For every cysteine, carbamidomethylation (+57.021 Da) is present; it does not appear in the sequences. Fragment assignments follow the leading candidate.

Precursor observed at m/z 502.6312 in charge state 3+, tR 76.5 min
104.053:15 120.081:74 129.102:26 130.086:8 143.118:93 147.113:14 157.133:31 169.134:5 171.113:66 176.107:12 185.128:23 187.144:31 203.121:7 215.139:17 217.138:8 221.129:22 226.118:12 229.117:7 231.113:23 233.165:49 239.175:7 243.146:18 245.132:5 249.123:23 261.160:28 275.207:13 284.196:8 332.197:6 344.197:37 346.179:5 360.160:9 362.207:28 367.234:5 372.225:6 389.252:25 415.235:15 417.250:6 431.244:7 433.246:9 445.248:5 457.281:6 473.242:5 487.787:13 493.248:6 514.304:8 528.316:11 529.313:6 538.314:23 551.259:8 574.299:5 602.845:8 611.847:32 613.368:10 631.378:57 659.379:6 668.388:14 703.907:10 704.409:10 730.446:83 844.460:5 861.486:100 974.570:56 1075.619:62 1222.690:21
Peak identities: 861.486 [y7], 143.118 [a2], 730.446 [y6], 120.081 [imm. F], 171.113 [b2], 1075.619 [y9], 631.378 [y5], 974.570 [y8], 233.165 [internal IF-CO], 344.197 [internal IFT-H2O], 611.847 [y10^2], 157.133 [internal AI-CO], 187.144 [internal TL-CO], 261.160 [internal IF], 362.207 [internal IFT], 129.102 [y1-H2O], 389.252 [y3], 231.113 [internal FT-H2O], 249.123 [internal FT], 538.314 [y9^2], 185.128 [internal AI], 221.129 [internal FT-CO], 1222.690 [y10], 243.146 [internal NK], 215.139 [internal TL], 104.053 [imm. M], 668.388 [y11^2], 147.113 [y1], 275.207 [y2], 487.787 [y8^2], 613.368 [y5-H2O], 704.409 [y12^2 13C], 703.907 [y12^2], 433.246 [internal AIFT], 360.160 [internal MVE], 130.086 [y1-NH3], 284.196 [b3], 514.304 [b5-H2O], 602.845 [y10-H2O^2], 217.138 [internal LM-CO], 431.244 [y7^2], 229.117 [internal VE], 372.225 [y3-NH3], 659.379 [y11-H2O^2], 332.197 [internal AIF], 529.313 [y9-H2O^2], 493.248 [internal FTLM], 473.242 [internal LMVE], 346.179 [internal TLM], 844.460 [y7-NH3], 245.132 [internal LM], 445.248 [internal TLMV]
Leading candidate: VAIFTLMVEINKK
Certainty: 0.99
Mods: none; Calculated mass: 1504.8687 Da; Mass error: +2.0 ppm; Measured neutral mass: 1504.872 Da; Residues whose order the peaks leave open: E9-I10

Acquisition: The sample analysed here came from Homo sapiens. Sample details: strain: U2OS; treatment: hydroxyurea; time: 2 h; extract: His10-SUMO-2 conjugate purification (denaturing). Digestion was done with trypsin. Precursor fragmentation: HCD.